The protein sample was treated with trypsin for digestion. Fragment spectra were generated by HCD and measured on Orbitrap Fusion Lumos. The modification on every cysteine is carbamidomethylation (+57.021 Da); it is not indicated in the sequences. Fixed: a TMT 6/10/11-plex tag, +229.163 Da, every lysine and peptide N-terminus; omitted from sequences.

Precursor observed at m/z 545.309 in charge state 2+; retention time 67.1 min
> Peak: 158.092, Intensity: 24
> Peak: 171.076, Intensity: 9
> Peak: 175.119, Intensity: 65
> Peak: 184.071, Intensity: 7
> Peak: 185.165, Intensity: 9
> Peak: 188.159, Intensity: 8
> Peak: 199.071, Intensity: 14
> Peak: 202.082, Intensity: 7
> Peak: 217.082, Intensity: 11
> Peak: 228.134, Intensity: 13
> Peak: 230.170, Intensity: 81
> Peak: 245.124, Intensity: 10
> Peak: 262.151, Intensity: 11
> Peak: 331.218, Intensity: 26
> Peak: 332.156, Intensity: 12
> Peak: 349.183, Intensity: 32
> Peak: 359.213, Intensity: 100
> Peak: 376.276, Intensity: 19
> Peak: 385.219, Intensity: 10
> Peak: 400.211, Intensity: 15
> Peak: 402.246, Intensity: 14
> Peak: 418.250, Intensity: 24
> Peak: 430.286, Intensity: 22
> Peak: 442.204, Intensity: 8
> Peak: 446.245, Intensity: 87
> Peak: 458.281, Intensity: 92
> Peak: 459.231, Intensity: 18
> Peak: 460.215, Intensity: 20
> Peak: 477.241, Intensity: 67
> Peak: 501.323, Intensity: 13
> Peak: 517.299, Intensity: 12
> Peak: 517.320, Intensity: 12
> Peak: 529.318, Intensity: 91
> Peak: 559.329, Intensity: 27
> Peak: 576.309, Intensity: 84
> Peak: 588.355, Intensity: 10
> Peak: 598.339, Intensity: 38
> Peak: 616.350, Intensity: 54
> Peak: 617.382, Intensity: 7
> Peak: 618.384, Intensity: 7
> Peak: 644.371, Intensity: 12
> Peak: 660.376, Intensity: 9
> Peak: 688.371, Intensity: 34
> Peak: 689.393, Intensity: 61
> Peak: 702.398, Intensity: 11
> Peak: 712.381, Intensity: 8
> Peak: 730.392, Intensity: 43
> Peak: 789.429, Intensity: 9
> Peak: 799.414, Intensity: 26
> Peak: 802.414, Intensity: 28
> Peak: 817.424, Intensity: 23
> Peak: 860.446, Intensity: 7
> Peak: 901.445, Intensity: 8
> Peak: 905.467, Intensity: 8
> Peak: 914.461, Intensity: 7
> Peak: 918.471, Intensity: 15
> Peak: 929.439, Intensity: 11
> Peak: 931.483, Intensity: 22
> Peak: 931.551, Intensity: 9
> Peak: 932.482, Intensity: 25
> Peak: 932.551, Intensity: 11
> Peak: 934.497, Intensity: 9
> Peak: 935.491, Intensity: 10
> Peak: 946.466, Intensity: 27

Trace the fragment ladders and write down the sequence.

The precursor at m/z 545.309 with charge 2+ has a neutral mass of 1088.603 Da.

y fragments, read from the C-terminus, starting with one water and one proton (19.018):
y1 175.119: +156.101 = R
y3 402.246: +227.127 = tentatively A + R, or L/I + N, or Q + V, order unknown
y5 644.371: +242.125 = tentatively E + L/I, order unknown
MH+ exceeds the last y ion by 445.24, corresponding to tentatively D + T, or E + S, after taking off the terminal +229.16, order unknown

Beginning at a proton (1.007), read the b ions from the N-terminus:
b2 446.245: +445.238 = tentatively D + T, or E + S, after taking off the terminal +229.16, order unknown
b3 559.329: +113.084 = L/I
b4 688.371: +129.042 = E
b5 802.414: +114.043 = N
MH+ - H2O - last b ion: 269.19 = tentatively L/I + R, order unknown

Joining the ladders at b 802.414 and y 175.119: 113.08 = L/I

Together the steps give (445.238 Da)LENLR, with each open stretch written as its mass. Each L may be isoleucine.

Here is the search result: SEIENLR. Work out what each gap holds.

Gap 445.238 -> [TMT6plex]-SE (445.238)
Calculated mass 1088.603 Da; observed 1088.603 Da.

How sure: 95%
Annotation:
- y1-NH3, 158.092
- y1, 175.119
- tag ion, 230.170
- y3-NH3, 385.219
- y3, 402.246
- a2, 418.250
- b2, 446.245
- b3, 559.329
- y5, 644.371
- a4, 660.376
- b4, 688.371
- b5, 802.414
Looks chimeric with: EVASNSELVQSSR, charge 3, m/z 545.62; its peaks: y2 262.151, y3 349.183, b2 458.281, y4 477.241, b3 529.318, y5 576.309, b4 616.350, y6 689.393, b5 730.392, b6 817.424, y8 905.467, b7 946.466